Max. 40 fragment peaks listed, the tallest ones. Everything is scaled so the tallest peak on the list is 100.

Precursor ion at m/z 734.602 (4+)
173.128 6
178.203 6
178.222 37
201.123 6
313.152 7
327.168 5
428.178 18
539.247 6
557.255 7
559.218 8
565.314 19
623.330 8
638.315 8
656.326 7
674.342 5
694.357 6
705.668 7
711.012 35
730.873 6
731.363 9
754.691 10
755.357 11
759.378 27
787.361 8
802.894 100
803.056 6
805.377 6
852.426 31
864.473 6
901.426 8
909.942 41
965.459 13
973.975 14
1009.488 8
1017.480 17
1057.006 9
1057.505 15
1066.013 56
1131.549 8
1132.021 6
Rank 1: VTESASVMPSQDVSGSEDTFPNK[+114.0429]RPR (0.90)
Modifications: a diglycine remnant of ubiquitin on K23; Explained intensity: 78%; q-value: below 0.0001; Species: Homo sapiens; Precursor neutral mass: 2934.379 Da; Residues whose order the peaks leave open: V1-T2, E3-V7, S16-D18, T19-R26
What each peak is: a2 (173.128); b2 (201.123); PSQ internal (313.152); PSQD internal (428.178); b6-H2O (557.255); y8(2+) (565.314); b7-H2O (656.326); b7 (674.342); y18(3+) (711.012); y11(2+) (730.873); y19(3+) (754.691); y12(2+) (759.378); b8-H2O (787.361); y13(2+) (802.894); b8 (805.377); y14(2+) (852.426); y6-NH3 (864.473); y15-NH3(2+) (901.426); y15(2+) (909.942); y16-NH3(2+) (965.459); y16(2+) (973.975); y17(2+) (1017.480); y18-H2O(2+) (1057.006); y18-NH3(2+) (1057.505); y18(2+) (1066.013)

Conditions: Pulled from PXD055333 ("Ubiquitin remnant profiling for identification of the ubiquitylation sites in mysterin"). The sample material stems from Homo sapiens. Sample details: strain: HEK293T; material: cells; genotype: mysterin wild type overexpression; extract: K-ε-GG ubiquitin remnant peptide enrichment. For digestion, trypsin was used. Which instrument and fragmentation? Orbitrap Fusion Lumos and HCD.